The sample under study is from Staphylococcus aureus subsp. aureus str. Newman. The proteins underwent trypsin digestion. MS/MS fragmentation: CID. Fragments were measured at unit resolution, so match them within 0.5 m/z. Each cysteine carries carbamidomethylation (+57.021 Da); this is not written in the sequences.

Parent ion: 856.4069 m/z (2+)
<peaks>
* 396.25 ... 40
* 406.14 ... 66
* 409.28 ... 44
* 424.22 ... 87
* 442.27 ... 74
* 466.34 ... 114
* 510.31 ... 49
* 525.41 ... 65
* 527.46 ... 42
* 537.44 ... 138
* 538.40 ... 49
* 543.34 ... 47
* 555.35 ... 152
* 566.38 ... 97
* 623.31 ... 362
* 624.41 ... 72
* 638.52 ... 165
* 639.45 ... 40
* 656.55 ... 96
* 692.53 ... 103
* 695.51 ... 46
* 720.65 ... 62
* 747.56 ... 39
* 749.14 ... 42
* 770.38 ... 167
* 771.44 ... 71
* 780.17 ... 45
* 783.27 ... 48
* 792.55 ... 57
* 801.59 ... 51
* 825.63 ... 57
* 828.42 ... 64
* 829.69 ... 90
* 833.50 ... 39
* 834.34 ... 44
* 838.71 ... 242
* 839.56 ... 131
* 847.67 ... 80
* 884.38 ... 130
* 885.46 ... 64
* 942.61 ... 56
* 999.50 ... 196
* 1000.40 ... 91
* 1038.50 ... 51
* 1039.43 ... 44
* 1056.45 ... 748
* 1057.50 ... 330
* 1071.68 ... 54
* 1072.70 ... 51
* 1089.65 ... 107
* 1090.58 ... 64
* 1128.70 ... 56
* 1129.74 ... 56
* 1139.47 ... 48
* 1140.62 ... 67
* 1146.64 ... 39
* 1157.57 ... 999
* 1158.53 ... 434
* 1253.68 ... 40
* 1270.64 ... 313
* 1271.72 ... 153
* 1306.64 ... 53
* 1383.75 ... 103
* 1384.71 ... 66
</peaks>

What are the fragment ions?
y4 (406.14) | y5 (566.38) | y6 (623.31) | y7 (770.38) | y8 (884.38) | y9 (999.50) | y10 (1056.45) | y11 (1157.57) | y12 (1270.64) | y13 (1383.75) | y13²⁺ (692.53) | y14²⁺ (749.14) | y15²⁺ (792.55) | b5 (442.27) | b6 (555.35) | b7 (656.55) | b10 (942.61) | b11 (1089.65) | b12 (1146.64) | b13 (1306.64) | y10-H2O (1038.50) | y11-H2O (1139.47) | y12-NH3 (1253.68) | b5-H2O (424.22) | b6-H2O (537.44) | b7-H2O (638.52) | b8-H2O (695.51) | b11-H2O (1071.68) | b12-H2O (1128.70) | a6 (527.46) | p-H2O²⁺ (847.67) | y6 isotope (624.41) | y7 isotope (771.44) | y8 isotope (885.46) | y9 isotope (1000.40) | y10 isotope (1057.50) | b11 isotope (1090.58) | y11 isotope (1158.53) | y12 isotope (1271.72) | y13 isotope (1384.71)

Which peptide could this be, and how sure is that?
GASILITGDNFGCGSSR
Match probability: 99%

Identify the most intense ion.
Peak at m/z 1157.57, assigned y11: the last 11 residues (TGDNFGCGSSR), charge 1+.

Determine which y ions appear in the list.
y4, y5, y6, y7, y8, y9, y10, y11, y12, y13, y14 and y15.